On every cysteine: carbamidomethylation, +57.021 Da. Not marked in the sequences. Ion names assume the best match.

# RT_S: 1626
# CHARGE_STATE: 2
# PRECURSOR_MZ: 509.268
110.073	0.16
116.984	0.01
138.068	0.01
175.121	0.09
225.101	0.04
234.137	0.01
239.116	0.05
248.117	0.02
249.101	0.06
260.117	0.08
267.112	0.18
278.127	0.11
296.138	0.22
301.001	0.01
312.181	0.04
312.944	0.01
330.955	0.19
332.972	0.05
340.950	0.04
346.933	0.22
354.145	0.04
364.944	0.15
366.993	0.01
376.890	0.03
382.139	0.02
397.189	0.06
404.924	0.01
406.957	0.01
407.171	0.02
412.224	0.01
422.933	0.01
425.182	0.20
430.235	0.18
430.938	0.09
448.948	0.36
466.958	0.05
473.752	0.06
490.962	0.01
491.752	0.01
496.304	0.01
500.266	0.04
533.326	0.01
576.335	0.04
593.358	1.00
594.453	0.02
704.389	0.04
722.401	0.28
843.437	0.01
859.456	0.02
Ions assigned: 175.121 (y(1)) | 312.181 (y(2)) | 496.304 (y(4)) | 593.358 (y(5)) | 722.401 (y(6)) | 859.456 (y(7)) | 430.235 (y(7) 2+) | 473.752 (y(8) 2+) | 296.138 (b(3)) | 425.182 (b(4)) | 576.335 (y(5)-NH3) | 704.389 (y(6)-H2O) | 278.127 (b(3)-H2O) | 407.171 (b(4)-H2O) | 397.189 (a(4)) | 500.266 (precursor-H2O 2+) | 225.101 (internal SH) | 239.116 (internal HE-CO) | 249.101 (internal HE-H2O) | 267.112 (internal HE) | 354.145 (internal SHE) | 110.073 (H immonium)
Ranking:
#1 ASHEPALHR - very high
Calculated monoisotopic mass: 1016.5152 Da
Bonds covered: 7 of 8
Observed mass: 1016.521 Da
Order not shown by the fragments: A6-L7

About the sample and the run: The material is from Homo sapiens. The peptide ions were fragmented by HCD.